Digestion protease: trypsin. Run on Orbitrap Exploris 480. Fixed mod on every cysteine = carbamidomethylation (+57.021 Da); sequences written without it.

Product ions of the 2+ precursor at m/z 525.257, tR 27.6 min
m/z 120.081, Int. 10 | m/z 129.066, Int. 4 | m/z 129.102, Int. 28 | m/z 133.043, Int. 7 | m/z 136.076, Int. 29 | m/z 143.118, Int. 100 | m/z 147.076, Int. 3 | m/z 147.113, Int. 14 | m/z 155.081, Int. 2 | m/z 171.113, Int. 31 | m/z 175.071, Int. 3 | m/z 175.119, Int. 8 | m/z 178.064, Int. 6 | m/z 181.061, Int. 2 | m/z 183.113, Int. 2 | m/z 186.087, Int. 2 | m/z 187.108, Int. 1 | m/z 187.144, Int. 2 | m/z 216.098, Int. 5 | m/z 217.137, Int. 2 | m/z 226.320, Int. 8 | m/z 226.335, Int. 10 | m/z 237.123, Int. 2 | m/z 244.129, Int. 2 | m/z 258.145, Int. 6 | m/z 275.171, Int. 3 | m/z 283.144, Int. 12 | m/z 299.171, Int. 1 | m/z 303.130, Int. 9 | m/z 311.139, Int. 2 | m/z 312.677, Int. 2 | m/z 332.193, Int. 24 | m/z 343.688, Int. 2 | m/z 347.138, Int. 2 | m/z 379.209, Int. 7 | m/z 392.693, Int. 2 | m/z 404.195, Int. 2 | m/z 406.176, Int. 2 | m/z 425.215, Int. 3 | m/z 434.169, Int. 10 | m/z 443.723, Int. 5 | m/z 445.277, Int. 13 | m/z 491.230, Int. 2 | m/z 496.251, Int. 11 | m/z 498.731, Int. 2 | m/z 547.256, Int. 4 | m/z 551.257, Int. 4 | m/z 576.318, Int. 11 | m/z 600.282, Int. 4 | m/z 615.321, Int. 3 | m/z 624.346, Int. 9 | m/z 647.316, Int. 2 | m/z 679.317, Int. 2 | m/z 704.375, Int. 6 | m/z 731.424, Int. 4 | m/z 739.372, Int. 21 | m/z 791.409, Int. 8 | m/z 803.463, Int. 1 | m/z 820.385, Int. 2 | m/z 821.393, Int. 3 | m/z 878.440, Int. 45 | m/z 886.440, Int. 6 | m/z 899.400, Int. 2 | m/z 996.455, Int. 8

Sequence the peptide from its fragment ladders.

The precursor appears at m/z 525.257 with charge 2+; its neutral mass is 1048.499 Da.

Reading from the C-terminal end, the y series starts at water plus a proton (19.018):
y1 175.119: +156.101 = R
y3 425.215: +250.096 = a gap (could be S + Y, in either order)
y4 496.251: +71.036 = A
y5 624.346: +128.095 = K
y6 739.372: +115.026 = D
y7 886.440: +147.068 = F
The whole peptide (MH+) lies 163.07 above the last y ion, matching Y

Partial sequence: YFDKA{250.096}R.

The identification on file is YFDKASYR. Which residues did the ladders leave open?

SY weighs 250.095, for the gap of 250.096.
Peptide mass: 1048.498 Da (calculated).

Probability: 99%
Fragment ions: immonium F at 120.081 | immonium Y at 136.076 | y(1) at 175.119 | a(2) at 283.144 | b(2) at 311.139 | y(5)^2 at 312.677 | y(3) at 425.215 | y(7)^2 at 443.723 | y(4) at 496.251 | y(5) at 624.346 | y(6) at 739.372 | y(7) at 886.440